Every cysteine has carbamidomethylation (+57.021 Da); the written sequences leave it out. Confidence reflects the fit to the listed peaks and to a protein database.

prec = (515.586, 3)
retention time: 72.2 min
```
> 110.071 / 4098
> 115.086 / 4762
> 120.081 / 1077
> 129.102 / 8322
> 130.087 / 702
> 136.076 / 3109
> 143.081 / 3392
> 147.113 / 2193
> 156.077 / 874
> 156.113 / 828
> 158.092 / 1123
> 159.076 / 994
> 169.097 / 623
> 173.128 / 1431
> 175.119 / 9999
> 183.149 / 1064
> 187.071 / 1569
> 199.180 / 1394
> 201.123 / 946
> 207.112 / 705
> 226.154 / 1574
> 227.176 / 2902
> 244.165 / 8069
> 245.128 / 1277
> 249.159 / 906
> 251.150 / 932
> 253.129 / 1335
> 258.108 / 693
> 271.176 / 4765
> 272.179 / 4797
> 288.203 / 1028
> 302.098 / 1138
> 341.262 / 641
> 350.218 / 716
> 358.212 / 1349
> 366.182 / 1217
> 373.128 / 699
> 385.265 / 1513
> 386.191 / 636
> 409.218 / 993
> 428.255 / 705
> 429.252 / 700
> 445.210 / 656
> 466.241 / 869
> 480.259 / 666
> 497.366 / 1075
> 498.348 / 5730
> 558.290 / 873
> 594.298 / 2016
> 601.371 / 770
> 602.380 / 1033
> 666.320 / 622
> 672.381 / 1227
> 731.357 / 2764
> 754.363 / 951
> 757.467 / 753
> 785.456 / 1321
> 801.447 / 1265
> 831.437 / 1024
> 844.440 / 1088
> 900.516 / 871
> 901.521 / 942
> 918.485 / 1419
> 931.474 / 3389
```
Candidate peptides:
1. AAADADVSLHNFSAR (prob. 99%)
Chemical formula: C65H101N21O23
From protein: Proteasome assembly chaperone 4 (Psmg4, P0C7N9)
Residues: 6-20
Protein's organism: Mus musculus
Measured neutral mass: 1543.736 Da
Order not fixed by the main ion series: D4-V7, F12-A14
Fragment ions: 110.071 = immonium H | 115.086 = a2+ | 120.081 = immonium F | 143.081 = b2+ | 158.092 = y1-NH3+ | 175.119 = y1+ | 258.108 = internal-AAD | 302.098 = internal-DAD | 366.182 = y6++ | 466.241 = y8++ | 480.259 = y4+ | 594.298 = y5+ | 666.320 = y12++ | 731.357 = y6+ | 844.440 = y7+ | 931.474 = y8+
Apparently also in the isolation window: KVEAPFIPK, charge 2, m/z 514.81; its peaks: 147.113 = y1+ | 244.165 = y2+ | 601.371 = y5+ | 785.456 = b7+ | 801.447 = y7+ | 900.516 = y8+

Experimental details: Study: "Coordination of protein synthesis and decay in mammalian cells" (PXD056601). Origin (species): Mus musculus. Enzymatic digestion was performed using trypsin. Acquisition details: instrument Orbitrap Exploris 480, fragmentation HCD.